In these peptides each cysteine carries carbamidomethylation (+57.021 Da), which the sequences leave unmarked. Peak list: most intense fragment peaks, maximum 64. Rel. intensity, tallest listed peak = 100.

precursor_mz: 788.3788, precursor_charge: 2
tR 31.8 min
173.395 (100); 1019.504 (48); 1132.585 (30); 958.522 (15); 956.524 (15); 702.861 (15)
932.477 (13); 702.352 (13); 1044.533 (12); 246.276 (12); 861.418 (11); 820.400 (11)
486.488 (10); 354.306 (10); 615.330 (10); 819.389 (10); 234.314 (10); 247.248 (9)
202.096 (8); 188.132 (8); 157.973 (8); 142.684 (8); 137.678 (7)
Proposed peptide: DGPSSLSLDEEVATR (90%)
Explained intensity: 29%; Cleavages seen: 5 of 14; Organism: Ferrimicrobium acidiphilum; Order not shown by the fragments: D1-G2, P3-S5, D9-R15
Peak identities: y13++ (702.35), y7 (819.39), y8 (932.48), y9 (1019.50), y10 (1132.59)

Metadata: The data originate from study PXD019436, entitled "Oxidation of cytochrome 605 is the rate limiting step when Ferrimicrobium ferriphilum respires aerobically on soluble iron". Sampled organism(s): Ferrimicrobium acidiphilum DSM 19497. Sample details: run type: fraction series; strain: DSM 19497; material: cells; fraction: basic reverse phase fraction 03. The peptides result from digestion with trypsin. Recorded with HCD fragmentation (instrument: Orbitrap Fusion).